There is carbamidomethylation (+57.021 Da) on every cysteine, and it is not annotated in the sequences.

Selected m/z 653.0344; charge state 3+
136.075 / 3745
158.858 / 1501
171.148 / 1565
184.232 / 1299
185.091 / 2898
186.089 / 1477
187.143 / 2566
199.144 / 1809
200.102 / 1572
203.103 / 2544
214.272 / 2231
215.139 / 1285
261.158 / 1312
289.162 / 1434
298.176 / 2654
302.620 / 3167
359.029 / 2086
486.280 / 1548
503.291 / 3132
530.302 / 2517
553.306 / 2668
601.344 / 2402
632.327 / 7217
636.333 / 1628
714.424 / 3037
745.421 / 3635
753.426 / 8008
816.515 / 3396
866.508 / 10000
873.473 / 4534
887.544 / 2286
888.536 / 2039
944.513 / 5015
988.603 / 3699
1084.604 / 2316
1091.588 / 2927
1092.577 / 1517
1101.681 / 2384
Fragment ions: {"187.143": "internal-LT-CO", "200.102": "internal-AQ", "215.139": "internal-LT", "261.158": "internal-LF", "289.162": "y2+", "503.291": "y4+", "553.306": "b5+", "632.327": "y5+", "745.421": "y6+", "753.426": "b7+", "866.508": "b8+", "873.473": "y7+", "944.513": "y8+", "1084.604": "b10+", "1091.588": "y9+"}
First choice: RALPDTVLFAQLELTNR (0.99)
Formula: C87H145N25O26 | Precursor error: +1.1 ppm | Intensity explained: 52% | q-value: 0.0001 | Species: Aspergillus brasiliensis | Neutral mass: 1956.081 Da | Stretches of unproven order: R1-D5, T6-V7, L14-T15, N16-R17

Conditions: Taxon: Aspergillus brasiliensis CBS 101740. Conditions of this sample: strain: CBS 101740; material: conidia; treatment: pulsed light; dose: 1.24 J/cm2. Digestion was done with trypsin. MS/MS acquired on Q Exactive HF.